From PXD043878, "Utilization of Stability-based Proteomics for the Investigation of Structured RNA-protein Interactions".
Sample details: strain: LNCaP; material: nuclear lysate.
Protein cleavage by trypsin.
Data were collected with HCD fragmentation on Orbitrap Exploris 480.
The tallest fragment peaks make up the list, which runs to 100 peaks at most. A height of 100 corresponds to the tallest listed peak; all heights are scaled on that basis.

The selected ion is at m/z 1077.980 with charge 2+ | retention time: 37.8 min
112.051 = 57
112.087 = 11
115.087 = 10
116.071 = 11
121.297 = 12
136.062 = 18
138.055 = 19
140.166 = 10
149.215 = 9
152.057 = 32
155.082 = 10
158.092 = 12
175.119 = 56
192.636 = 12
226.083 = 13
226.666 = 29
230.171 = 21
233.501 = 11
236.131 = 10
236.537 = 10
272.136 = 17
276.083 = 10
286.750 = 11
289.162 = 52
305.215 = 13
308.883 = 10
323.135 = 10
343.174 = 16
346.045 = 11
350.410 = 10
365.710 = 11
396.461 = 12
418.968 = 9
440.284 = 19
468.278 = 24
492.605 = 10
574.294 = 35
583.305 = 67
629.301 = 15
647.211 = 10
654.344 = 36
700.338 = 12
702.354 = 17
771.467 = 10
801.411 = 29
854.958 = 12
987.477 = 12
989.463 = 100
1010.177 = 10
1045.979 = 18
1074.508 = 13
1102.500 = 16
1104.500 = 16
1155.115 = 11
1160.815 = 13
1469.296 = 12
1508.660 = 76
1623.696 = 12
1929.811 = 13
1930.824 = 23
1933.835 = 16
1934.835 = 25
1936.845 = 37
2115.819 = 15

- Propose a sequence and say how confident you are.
  1. (tmtpro)-YDAFGEDSSSAM(ox)GVENR: high

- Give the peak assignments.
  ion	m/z
y(1)	175.119
y(2)	289.162
y(5)	574.294
b(1)	468.278
b(2)	583.305
b(3)	654.344
b(4)	801.411
b(6)	987.477
b(7)	1102.500
y(1)-17	158.092
y(2)-17	272.136
y(10)-64	989.463
y(15)-64	1508.660
y(16)-64	1623.696
a(1)	440.284
a(7)	1074.508
prec-64^2	1045.979
imm R-17	112.087
cleaved tag	305.215

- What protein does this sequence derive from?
  Nucleolar protein 58 (NOP58, Q9Y2X3), residues 372 to 388.

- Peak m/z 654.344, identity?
  m/z 654.344 is b(3): the first 3 residues (YDA), charge 1+.

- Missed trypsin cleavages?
  No missed sites.